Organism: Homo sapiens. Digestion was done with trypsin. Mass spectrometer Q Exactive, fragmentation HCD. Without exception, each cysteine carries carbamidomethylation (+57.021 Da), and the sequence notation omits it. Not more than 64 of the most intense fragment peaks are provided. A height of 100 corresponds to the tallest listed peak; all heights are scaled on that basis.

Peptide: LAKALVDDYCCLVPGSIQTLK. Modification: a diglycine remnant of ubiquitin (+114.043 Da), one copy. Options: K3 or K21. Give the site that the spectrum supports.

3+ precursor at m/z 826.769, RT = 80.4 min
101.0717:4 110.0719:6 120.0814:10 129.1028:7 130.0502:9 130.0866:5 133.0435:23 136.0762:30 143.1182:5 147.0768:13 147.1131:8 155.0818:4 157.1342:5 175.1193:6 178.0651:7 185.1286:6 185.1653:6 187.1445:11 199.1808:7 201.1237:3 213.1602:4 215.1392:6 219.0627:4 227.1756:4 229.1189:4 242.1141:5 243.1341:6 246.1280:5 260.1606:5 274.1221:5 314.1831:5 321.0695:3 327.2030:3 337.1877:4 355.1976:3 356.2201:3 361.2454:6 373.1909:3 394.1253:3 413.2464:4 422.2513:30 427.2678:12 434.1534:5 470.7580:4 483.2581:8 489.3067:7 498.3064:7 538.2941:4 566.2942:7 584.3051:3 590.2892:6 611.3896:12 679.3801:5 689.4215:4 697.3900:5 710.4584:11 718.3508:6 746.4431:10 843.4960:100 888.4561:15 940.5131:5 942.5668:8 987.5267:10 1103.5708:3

Modification at K3 explains y8++ at 422.2513, b3 at 427.2678 and y8 at 843.4960; modification at K21 does not. Site assignment: K3 (LAK(+114.04)ALVDDYCCLVPGSIQTLK).

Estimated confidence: high, 90%
Annotation: 101.0717 is Imm-Q | 129.1028 is y1-H2O | 130.0866 is y1-NH3 | 133.0435 is Imm-C(cam) | 136.0762 is Imm-Y | 147.1131 is y1 | 155.0818 is internal PG | 157.1342 is a2 | 185.1286 is b2 | 185.1653 is internal LV-CO | 187.1445 is internal TL-CO | 201.1237 is internal SI | 213.1602 is internal LV | 215.1392 is internal TL | 242.1141 is internal PGS | 246.1280 is internal CL-CO | 274.1221 is internal CL | 314.1831 is internal AK(+114.04) | 321.0695 is internal CC | 355.1976 is internal PGSI | 361.2454 is y3 | 373.1909 is internal CLV | 394.1253 is internal DDY | 413.2464 is b7++ | 422.2513 is y8++ | 427.2678 is b3 | 434.1534 is internal CCL | 470.7580 is b8++ | 483.2581 is internal PGSIQ | 489.3067 is y4 | 498.3064 is b4 | 584.3051 is internal PGSIQT | 611.3896 is b5 | 689.4215 is y6 | 710.4584 is b6 | 746.4431 is y7 | 843.4960 is y8 | 940.5131 is b8 | 942.5668 is y9 | 1103.5708 is b9
Probably co-isolated: LLGDASVSFTENCVVGIQANTER [z=3] - 175.1193 is y1 | 227.1756 is b2 | 590.2892 is y5 | 718.3508 is y6 | 888.4561 is y8 | 987.5267 is y9